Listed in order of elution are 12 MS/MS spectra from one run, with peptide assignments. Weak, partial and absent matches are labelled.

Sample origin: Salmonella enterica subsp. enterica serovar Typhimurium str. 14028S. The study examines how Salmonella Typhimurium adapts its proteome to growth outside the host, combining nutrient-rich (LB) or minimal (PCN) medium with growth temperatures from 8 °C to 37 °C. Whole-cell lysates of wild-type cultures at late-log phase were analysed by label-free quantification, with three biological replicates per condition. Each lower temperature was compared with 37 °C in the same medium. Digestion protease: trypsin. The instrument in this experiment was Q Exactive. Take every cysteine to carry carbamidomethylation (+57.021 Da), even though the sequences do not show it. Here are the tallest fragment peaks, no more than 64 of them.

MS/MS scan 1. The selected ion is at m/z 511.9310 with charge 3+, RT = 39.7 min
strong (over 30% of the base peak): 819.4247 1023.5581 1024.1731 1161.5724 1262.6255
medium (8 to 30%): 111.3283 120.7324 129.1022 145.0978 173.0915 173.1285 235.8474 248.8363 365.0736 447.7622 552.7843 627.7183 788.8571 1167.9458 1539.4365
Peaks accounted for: [(819.4247, "y7+"), (552.7843, "y10++ +DGL"), (1161.5724, "y11+ +G"), (1262.6255, "y12+ +T"), (173.0915, "b2+ +AT"), (129.1022, "y1-H2O+"), (145.0978, "a2+")]
Matches: {"ATVTGDGLSQEAKEK": 0.90}

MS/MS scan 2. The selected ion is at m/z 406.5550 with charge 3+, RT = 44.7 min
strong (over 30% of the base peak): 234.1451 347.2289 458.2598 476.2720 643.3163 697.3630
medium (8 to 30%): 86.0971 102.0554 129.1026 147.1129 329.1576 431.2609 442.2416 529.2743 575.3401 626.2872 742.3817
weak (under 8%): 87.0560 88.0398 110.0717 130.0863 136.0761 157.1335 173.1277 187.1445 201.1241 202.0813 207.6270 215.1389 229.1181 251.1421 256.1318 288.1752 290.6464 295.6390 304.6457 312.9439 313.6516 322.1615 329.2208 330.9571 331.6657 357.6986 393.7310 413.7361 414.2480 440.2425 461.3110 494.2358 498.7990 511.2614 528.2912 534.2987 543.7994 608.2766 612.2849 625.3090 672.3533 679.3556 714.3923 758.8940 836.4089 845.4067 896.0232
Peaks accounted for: [(147.1129, "y1+ +K"), (234.1451, "y2+ +S"), (347.2289, "y3+ +L"), (476.2720, "y4+ +E"), (575.3401, "y5+ +V"), (288.1752, "y5++"), (329.1576, "b3+ +DGR"), (442.2416, "b4+ +I"), (529.2743, "b5+ +S"), (643.3163, "b6+ +N"), (322.1615, "b6++"), (742.3817, "b7+ +V"), (129.1026, "y1-H2O+"), (130.0863, "y1-NH3+"), (329.2208, "y3-H2O+"), (458.2598, "y4-H2O+"), (672.3533, "y6-NH3+"), (511.2614, "b5-H2O+"), (256.1318, "b5-H2O++"), (625.3090, "b6-H2O+"), (626.2872, "b6-NH3+"), (313.6516, "b6-NH3++"), (88.0398, "a1+"), (414.2480, "a4+"), (714.3923, "a7+"), (173.1277, "int(IS-CO)"), (201.1241, "int(IS)"), (202.0813, "int(SN)"), (229.1181, "int(VE)"), (86.0971, "Imm-L/I"), (87.0560, "Imm-N"), (102.0554, "Imm-E")]
Matches: {"DGRISNVELSK": 0.99}

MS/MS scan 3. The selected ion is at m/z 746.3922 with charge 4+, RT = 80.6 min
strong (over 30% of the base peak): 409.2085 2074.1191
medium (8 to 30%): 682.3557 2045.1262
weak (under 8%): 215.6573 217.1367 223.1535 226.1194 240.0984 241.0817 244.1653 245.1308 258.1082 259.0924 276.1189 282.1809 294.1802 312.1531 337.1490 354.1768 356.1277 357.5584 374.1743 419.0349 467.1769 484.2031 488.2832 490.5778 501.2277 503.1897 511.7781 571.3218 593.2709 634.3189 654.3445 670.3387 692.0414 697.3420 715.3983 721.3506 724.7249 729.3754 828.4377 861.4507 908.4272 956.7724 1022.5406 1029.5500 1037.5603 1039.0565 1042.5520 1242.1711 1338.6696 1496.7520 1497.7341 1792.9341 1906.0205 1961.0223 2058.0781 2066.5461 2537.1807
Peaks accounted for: [(276.1189, "y2+ +QE"), (501.2277, "y4+ +PQ"), (1042.5520, "b9+"), (1496.7520, "b13+"), (861.4507, "b15++ +KP"), (1792.9341, "b16+ +A"), (1961.0223, "b18+ +PA"), (654.3445, "b18+++"), (2074.1191, "b19+ +I"), (1037.5603, "b19++"), (692.0414, "b19+++"), (258.1082, "y2-H2O+"), (259.0924, "y2-NH3+"), (484.2031, "y4-NH3+"), (312.1531, "b3-H2O+"), (226.1194, "int(PQ)"), (282.1809, "int(PAI)"), (294.1802, "int(PPV)"), (354.1768, "int(PQQ)"), (409.2085, "int(PPVD)"), (634.3189, "int(PPVDPQ)")]
Matches: {"LSELEARDKPEEVKPAPAIPPVDPQQE": 0.90}

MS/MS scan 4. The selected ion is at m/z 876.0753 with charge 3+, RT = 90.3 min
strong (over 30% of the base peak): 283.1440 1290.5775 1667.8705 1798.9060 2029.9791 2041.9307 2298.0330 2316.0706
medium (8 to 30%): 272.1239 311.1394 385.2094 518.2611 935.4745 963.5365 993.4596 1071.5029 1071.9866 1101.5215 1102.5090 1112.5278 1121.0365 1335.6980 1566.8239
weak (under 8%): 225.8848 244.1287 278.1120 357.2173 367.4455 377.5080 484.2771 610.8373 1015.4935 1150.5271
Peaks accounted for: [(963.5365, "y8+"), (610.8373, "y11++ +GSL"), (1566.8239, "y15+"), (1667.8705, "y16+ +T"), (1798.9060, "y17+ +M"), (935.4745, "y18++ +A"), (2029.9791, "y19+ +C"), (1015.4935, "y19++"), (1101.5215, "y21++ +GD"), (2316.0706, "y22+ +N"), (311.1394, "b2+ +FY"), (283.1440, "a2+"), (278.1120, "int(YN)")]
Matches: {"FYNGDCAMTTASSGSLANIRQYAK": 0.90}

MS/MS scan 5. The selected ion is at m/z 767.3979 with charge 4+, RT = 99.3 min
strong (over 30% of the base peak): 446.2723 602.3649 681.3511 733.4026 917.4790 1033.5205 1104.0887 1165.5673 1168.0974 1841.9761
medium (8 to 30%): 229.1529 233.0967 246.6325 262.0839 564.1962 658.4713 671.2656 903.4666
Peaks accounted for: [(446.2723, "y4+"), (602.3649, "y6+ +GV"), (733.4026, "y7+ +M"), (1033.5205, "y10+ +GDQ"), (917.4790, "b16++")]
Matches: {"VENGNIILHTNRTLEEVTGDQMGVTGLR": 0.60}

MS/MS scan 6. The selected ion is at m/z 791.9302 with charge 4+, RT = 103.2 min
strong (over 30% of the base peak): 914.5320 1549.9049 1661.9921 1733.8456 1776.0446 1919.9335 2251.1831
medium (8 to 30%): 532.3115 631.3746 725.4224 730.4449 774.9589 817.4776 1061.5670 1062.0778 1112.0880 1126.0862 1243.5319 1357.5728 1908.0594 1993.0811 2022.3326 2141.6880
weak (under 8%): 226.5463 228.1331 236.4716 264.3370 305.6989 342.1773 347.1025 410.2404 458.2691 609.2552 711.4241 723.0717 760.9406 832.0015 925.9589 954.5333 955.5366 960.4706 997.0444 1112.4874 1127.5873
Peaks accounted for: [(532.3115, "y5+"), (631.3746, "y6+ +V"), (730.4449, "y7+ +V"), (817.4776, "y8+ +S"), (914.5320, "y9+ +P"), (725.4224, "b13++"), (774.9589, "b14++ +V"), (1661.9921, "b15+ +L"), (1776.0446, "b16+ +N"), (1993.0811, "b18+ +CG"), (997.0444, "b18++"), (1061.5670, "b19++ +E"), (2251.1831, "b20+ +E"), (1126.0862, "b20++"), (347.1025, "int(CGE)"), (1062.0778, "b19++ iso1")]
Matches: {"VALRAMEAPLRQIVLNCGEEPSVVANTVK": 0.90}
Apparently also in the isolation window: NLNMNFELSDEMK (2+, m/z 792.86): b2+ 228.1331, b3+ 342.1773, y5+ 609.2552, y9+ 1112.4874, y10+ 1243.5319, y11+ 1357.5728

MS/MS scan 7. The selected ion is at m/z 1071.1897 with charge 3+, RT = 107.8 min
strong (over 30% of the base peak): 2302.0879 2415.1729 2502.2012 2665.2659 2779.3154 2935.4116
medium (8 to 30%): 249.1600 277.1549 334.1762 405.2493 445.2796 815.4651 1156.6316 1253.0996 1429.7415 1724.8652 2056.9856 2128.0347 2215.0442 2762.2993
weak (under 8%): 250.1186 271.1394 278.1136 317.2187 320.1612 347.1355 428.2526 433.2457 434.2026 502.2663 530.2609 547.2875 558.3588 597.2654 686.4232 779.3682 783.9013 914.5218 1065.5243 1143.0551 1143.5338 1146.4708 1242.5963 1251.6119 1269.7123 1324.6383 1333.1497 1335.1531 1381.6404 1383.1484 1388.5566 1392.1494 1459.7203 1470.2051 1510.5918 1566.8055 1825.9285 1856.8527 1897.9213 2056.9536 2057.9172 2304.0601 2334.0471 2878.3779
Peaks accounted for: [(317.2187, "y3+ +LGK"), (445.2796, "y4+ +Q"), (558.3588, "y5+ +I"), (686.4232, "y6+ +Q"), (815.4651, "y7+ +E"), (914.5218, "y8+ +V"), (1156.6316, "y11+ +GNA"), (1269.7123, "y12+ +I"), (1429.7415, "y13+ +C"), (1566.8055, "y14+ +H"), (783.9013, "y14++"), (1724.8652, "y16+ +SA"), (1825.9285, "y17+ +T"), (2056.9856, "y19+ +CA"), (2128.0347, "y20+ +A"), (2215.0442, "y21+ +S"), (2302.0879, "y22+ +S"), (2415.1729, "y23+ +I"), (2502.2012, "y24+ +S"), (1251.6119, "y24++"), (2665.2659, "y25+ +Y"), (1333.1497, "y25++"), (2779.3154, "y26+ +N"), (2878.3779, "y27+ +V"), (2935.4116, "y28+ +G"), (277.1549, "b2+ +IY"), (334.1762, "b3+ +G"), (433.2457, "b4+ +V"), (547.2875, "b5+ +N"), (428.2526, "y4-NH3+"), (1143.0551, "y22-NH3++"), (1242.5963, "y24-H2O++"), (1324.6383, "y25-NH3++"), (2762.2993, "y26-NH3+"), (1381.6404, "y26-NH3++"), (530.2609, "b5-NH3+"), (779.3682, "b7-H2O+"), (249.1600, "a2+"), (405.2493, "a4+"), (1065.5243, "precursor-NH3+++"), (250.1186, "int(NY-CO)"), (271.1394, "int(GVN)"), (278.1136, "int(NY)"), (320.1612, "int(YGV)"), (434.2026, "int(YGVN)")]
Matches: {"IYGVNYSISSACATSAHCIGNAVEQIQLGK": 0.99}

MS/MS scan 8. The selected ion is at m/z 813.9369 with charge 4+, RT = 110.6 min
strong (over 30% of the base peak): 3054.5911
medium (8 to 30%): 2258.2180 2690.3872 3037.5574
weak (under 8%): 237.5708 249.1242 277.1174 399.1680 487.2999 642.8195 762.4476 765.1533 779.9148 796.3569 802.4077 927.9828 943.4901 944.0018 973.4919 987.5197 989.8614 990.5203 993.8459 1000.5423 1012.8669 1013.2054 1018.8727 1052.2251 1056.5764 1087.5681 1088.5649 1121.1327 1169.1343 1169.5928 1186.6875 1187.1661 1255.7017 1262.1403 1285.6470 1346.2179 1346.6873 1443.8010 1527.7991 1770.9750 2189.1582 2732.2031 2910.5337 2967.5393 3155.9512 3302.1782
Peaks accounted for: [(487.2999, "y5+"), (802.4077, "y8+ +EAD"), (987.5197, "y10+ +GK"), (1088.5649, "y11+ +T"), (1443.8010, "y14+ +KNL"), (779.9148, "y15++ +D"), (1770.9750, "y17+ +LV"), (943.4901, "y18++ +D"), (1056.5764, "y20++ +LL"), (2910.5337, "y27+"), (2967.5393, "y28+ +G"), (989.8614, "y28+++"), (3054.5911, "y29+ +S"), (1527.7991, "y29++"), (1018.8727, "y29+++"), (1121.1327, "y21-H2O++"), (3037.5574, "y29-NH3+")]
Matches: {"VVSGGTENHLFLLDLVDKNLTGKEADAALGR": 0.90}

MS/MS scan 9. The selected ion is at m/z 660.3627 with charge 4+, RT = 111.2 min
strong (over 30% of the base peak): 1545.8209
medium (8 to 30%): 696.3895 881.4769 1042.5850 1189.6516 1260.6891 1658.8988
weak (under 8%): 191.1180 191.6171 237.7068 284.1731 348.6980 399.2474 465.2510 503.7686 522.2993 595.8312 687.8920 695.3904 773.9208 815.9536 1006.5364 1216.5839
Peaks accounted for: [(284.1731, "y2+ +HK"), (696.3895, "y6+"), (348.6980, "y6++"), (881.4769, "y8+ +GQ"), (191.1180, "b3++ +[Gln->pyro-Glu]-QLR"), (695.3904, "b6+ +TNV"), (465.2510, "b8++ +PH"), (1042.5850, "b9+ +I"), (1189.6516, "b10+ +F"), (1260.6891, "b11+ +A"), (1545.8209, "b14+ +IGD"), (1658.8988, "b15+ +I")]
Matches: {"[Gln->pyro-Glu]-QLRTNVPHIFAIGDIVGQPMLAHK": 0.90}

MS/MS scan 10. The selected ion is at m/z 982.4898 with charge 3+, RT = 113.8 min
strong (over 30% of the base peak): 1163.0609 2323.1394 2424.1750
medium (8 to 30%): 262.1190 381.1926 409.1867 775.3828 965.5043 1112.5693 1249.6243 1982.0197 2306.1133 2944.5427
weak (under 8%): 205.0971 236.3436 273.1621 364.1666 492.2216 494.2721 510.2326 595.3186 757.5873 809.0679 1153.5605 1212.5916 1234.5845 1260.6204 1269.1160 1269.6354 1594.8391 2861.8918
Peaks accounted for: [(965.5043, "y9+"), (1112.5693, "y10+ +F"), (1249.6243, "y11+ +H"), (1594.8391, "y14+ +VFV"), (1982.0197, "y18+"), (2323.1394, "y21+ +PED"), (2424.1750, "y22+ +T"), (1212.5916, "y22++"), (1269.1160, "y23++ +I"), (205.0971, "b2+ +GF"), (262.1190, "b3+ +G"), (409.1867, "b4+ +F"), (2306.1133, "y21-NH3+"), (1153.5605, "y21-NH3++"), (1260.6204, "y23-NH3++"), (381.1926, "a4+")]
Matches: {"GFGFITPEDGSKDVFVHFSAIQTNGFK": 0.90}

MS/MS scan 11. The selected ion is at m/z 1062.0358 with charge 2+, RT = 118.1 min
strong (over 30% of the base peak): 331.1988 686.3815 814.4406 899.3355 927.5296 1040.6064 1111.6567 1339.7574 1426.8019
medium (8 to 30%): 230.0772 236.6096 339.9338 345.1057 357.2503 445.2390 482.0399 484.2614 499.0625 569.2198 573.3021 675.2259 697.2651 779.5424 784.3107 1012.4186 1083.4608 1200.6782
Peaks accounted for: [(331.1988, "y3+ +PSK"), (445.2390, "y4+ +N"), (573.3021, "y5+ +Q"), (686.3815, "y6+ +I"), (814.4406, "y7+ +Q"), (927.5296, "y8+ +L"), (1040.6064, "y9+ +L"), (1111.6567, "y10+ +A"), (1339.7574, "y12+ +DI"), (1426.8019, "y13+ +S"), (569.2198, "b6+"), (784.3107, "b8+ +QS"), (899.3355, "b9+ +D"), (1012.4186, "b10+ +I"), (1083.4608, "b11+ +A"), (230.0772, "int(GGD)"), (345.1057, "int(GGDD)")]
Matches: {"[Gln->pyro-Glu]-QIGGDDQSDIALLQIQNPSK": 0.99}

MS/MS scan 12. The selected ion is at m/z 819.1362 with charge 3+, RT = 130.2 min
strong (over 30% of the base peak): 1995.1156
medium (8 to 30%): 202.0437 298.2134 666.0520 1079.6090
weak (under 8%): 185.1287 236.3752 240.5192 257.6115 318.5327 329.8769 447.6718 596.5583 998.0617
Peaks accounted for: [(1995.1156, "y18+"), (998.0617, "y18++"), (1079.6090, "y19++ +Y"), (185.1287, "b2+ +AL"), (298.2134, "b3+ +L")]
Matches: {"ALLYPLTEEELVGIVVNTGLRR": 0.60}